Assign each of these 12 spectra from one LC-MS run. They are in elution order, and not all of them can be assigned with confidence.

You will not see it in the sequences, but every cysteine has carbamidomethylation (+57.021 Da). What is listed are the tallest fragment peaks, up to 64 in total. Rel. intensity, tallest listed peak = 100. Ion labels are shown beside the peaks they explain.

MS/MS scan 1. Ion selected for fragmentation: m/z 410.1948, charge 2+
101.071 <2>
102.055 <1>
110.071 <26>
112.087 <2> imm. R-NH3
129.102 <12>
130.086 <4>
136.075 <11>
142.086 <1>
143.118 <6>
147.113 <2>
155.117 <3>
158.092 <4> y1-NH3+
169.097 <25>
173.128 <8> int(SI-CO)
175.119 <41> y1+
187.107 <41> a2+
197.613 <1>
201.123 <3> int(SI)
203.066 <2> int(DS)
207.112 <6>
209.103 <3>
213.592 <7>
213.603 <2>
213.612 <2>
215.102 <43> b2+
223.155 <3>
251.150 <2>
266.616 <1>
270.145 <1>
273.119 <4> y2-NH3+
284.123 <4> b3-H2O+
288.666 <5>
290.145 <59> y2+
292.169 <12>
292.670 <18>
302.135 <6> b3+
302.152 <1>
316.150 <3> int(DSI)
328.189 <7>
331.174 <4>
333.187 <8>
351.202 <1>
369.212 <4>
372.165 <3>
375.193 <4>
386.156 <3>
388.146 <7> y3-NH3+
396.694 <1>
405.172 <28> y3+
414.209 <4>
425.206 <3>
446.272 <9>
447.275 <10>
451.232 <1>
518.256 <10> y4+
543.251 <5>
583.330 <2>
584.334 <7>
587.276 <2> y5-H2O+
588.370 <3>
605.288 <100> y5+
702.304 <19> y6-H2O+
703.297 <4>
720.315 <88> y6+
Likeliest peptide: VDSIDDR, probability 99%
Formula: C32H54N10O15
Share of listed intensity explained: 66%
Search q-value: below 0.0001

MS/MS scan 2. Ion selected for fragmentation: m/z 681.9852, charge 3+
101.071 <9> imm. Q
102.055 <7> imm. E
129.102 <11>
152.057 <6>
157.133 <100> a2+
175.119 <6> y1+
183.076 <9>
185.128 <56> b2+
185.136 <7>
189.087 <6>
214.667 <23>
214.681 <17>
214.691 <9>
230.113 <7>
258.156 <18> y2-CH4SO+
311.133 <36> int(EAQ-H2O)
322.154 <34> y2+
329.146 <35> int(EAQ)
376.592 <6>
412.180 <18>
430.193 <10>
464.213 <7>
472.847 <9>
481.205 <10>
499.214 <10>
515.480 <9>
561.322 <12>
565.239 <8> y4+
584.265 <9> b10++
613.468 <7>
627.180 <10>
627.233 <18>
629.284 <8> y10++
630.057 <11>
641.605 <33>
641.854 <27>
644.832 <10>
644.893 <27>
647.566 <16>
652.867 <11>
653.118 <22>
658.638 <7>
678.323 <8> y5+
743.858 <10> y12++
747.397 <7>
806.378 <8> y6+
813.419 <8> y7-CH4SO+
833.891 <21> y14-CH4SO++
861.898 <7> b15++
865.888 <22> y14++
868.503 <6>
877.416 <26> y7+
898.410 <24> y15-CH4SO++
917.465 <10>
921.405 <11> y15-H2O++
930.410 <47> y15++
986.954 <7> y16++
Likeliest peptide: ALEDETKNHEAQIQDM[Oxidation]R, probability 99%
Formula: C82H134N26O33S
Share of listed intensity explained: 56%
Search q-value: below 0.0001

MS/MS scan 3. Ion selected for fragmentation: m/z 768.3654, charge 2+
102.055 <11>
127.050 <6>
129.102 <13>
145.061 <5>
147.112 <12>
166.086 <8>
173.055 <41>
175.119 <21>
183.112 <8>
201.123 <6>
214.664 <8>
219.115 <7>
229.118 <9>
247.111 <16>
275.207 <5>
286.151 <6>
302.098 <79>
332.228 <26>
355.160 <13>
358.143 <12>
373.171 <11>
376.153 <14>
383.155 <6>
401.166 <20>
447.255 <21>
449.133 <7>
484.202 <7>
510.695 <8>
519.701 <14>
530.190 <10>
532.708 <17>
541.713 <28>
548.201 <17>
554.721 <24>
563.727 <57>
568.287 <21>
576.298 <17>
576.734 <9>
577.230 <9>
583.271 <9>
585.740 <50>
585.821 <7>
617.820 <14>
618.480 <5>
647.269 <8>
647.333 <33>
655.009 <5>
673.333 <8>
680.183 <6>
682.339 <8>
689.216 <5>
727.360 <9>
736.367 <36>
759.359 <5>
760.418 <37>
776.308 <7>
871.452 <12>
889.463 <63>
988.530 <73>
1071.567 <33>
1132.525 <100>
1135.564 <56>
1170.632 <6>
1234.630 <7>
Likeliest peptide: unidentified

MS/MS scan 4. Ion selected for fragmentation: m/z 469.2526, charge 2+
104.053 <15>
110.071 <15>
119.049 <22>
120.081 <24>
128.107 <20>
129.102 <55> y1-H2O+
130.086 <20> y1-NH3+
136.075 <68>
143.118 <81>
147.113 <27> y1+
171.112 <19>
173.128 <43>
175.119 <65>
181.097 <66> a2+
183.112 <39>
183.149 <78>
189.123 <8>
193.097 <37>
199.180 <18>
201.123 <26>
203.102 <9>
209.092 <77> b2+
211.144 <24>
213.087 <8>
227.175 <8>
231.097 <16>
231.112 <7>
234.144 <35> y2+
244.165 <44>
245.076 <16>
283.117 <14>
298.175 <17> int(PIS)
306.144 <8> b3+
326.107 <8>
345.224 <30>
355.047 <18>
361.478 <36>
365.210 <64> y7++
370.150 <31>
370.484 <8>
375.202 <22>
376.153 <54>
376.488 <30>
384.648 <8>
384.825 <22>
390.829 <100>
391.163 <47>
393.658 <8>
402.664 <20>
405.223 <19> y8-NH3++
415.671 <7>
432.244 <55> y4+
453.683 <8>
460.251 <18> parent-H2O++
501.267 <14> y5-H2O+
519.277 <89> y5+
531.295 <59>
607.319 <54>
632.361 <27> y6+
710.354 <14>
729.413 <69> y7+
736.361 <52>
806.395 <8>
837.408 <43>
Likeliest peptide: [Gln->pyro-Glu]-QPPISPTSK, probability 99%
Formula: C42H68N10O14
Share of listed intensity explained: 32%
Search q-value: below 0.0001
Probable co-eluting peptide: VTEFDAVR [z=2] - y1+ 175.119, b2+ 201.123, y3+ 345.224, y5+ 607.319, y6+ 736.361, y7+ 837.408

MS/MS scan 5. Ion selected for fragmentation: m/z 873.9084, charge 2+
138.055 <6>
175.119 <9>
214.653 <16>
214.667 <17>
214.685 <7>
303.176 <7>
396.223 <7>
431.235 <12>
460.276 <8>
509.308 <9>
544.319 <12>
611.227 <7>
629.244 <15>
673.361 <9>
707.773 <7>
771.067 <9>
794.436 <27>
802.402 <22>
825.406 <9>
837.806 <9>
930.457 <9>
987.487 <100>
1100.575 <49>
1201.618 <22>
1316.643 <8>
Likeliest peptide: unknown

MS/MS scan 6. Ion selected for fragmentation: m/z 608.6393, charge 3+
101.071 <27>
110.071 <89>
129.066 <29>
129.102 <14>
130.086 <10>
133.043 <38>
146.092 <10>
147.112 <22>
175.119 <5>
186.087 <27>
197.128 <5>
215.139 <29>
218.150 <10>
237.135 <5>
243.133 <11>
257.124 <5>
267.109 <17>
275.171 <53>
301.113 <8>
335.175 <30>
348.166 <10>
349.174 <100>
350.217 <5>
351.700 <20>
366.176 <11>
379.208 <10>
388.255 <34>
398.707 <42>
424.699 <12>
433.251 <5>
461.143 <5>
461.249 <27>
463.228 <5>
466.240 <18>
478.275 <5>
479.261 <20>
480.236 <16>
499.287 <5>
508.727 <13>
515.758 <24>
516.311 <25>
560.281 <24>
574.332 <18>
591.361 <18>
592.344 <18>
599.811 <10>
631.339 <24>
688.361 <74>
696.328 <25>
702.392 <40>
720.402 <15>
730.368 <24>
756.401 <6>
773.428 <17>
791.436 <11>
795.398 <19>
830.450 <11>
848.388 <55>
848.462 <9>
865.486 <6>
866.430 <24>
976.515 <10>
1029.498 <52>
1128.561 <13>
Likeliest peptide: unidentified
A peptide near this m/z would explain some peaks: EIVHIQAGQCGNQIGAK [z=3] - y1+ 147.112, y2+ 218.150, b2+ 243.133, y3+ 275.171, y4+ 388.255, b4+ 479.261, y5+ 516.311, b5+ 592.344, b6+ 720.402, b7+ 791.436, b8+ 848.462, b9+ 976.515

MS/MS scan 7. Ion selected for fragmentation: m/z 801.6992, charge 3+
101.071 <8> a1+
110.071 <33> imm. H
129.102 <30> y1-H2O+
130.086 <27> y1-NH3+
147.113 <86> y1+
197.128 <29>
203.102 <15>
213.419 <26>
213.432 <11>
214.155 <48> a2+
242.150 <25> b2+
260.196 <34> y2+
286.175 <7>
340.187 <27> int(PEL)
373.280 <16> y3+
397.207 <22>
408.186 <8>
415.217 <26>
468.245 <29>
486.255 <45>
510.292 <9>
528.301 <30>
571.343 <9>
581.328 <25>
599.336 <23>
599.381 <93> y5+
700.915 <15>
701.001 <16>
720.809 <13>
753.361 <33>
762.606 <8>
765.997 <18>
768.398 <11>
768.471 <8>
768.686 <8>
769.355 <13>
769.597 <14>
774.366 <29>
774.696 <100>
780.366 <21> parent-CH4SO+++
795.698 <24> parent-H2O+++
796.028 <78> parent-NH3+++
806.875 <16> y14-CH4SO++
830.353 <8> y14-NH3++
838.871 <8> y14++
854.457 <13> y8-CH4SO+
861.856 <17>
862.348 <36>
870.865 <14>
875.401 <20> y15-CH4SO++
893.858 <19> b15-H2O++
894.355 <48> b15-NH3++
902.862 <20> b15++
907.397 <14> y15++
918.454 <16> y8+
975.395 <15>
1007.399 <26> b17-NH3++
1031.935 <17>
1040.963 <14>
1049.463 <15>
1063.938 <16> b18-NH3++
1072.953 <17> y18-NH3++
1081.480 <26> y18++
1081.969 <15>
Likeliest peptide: QLNSFHSVM[Oxidation]CQHGM[Oxidation]DPELIK, probability 90%
Formula: C101H159N29O33S3
Share of listed intensity explained: 52%
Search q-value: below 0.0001

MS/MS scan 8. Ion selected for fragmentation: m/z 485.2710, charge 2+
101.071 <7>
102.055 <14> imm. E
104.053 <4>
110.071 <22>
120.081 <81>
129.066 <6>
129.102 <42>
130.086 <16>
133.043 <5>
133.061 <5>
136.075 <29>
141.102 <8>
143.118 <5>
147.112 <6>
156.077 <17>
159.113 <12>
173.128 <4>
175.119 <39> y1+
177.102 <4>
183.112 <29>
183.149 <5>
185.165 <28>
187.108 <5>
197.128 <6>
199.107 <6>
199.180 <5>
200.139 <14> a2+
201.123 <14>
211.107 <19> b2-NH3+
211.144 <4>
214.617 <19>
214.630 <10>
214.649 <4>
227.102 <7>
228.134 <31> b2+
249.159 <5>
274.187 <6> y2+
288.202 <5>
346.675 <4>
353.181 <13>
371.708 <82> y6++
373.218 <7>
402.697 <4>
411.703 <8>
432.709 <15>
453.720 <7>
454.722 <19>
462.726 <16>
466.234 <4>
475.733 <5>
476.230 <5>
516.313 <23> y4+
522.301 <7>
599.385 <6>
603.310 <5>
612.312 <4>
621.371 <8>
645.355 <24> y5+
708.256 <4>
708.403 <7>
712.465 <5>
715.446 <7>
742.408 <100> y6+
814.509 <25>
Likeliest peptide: LNPEELVR, probability 99%
Formula: C42H72N12O14
Share of listed intensity explained: 36%
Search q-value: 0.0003

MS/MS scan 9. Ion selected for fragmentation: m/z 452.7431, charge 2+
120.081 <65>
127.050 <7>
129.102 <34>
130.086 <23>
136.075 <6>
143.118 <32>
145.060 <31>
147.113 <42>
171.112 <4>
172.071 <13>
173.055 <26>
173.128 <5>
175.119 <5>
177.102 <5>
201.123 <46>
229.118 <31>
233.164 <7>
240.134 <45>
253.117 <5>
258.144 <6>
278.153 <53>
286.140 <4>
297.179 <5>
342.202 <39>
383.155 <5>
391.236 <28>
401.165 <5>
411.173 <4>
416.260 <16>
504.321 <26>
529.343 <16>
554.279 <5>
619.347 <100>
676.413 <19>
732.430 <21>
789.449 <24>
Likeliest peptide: not identified

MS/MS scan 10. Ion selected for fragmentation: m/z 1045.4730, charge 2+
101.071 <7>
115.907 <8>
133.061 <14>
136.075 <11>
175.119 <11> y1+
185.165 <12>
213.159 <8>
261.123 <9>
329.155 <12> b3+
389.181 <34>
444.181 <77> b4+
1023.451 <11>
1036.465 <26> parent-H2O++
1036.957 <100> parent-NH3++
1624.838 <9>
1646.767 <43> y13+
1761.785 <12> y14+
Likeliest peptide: RGDDFETVSFWLSNTCR, probability 60%

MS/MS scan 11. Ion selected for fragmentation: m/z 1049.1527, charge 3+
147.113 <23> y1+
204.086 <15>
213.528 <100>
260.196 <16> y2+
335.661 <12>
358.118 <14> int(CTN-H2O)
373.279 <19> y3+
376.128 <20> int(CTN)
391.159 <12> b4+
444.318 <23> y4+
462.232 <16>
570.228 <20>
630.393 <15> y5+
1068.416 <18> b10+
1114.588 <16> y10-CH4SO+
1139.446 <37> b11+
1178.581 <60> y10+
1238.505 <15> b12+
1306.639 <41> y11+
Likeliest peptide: FGADVTCGEMAVCTNLLQGQM[Oxidation]SEWALLK, probability 90%
Formula: C134H213N35O44S4
Share of listed intensity explained: 67%
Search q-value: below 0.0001

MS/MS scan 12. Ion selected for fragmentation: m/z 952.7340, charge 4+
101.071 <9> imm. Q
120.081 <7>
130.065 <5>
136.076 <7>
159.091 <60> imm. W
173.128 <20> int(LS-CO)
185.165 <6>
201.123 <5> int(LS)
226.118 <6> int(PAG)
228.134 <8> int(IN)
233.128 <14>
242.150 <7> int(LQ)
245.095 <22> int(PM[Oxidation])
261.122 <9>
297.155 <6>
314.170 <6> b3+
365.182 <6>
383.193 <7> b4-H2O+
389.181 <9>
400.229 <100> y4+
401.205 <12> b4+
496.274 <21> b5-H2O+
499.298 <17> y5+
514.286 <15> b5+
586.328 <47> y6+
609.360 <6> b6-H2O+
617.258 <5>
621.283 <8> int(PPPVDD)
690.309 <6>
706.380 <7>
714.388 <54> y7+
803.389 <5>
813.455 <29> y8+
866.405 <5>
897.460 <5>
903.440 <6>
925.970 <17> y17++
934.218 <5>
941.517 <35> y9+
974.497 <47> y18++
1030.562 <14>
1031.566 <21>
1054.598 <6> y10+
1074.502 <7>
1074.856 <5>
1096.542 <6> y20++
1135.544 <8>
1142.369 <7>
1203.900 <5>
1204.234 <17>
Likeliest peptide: EALSIIGDINTTTVSTPM[Oxidation]PPPVDDSWLQVQSVPAGR, probability 90%
Formula: C166H267N43O57S
Share of listed intensity explained: 74%
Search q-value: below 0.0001

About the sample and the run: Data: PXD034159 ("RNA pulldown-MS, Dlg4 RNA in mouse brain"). Material from Mus musculus was analysed. Sample details: material: brain lysate; extract: RNA pulldown eluate (biotin elution). The proteins underwent trypsin digestion. Spectra from Q Exactive HF.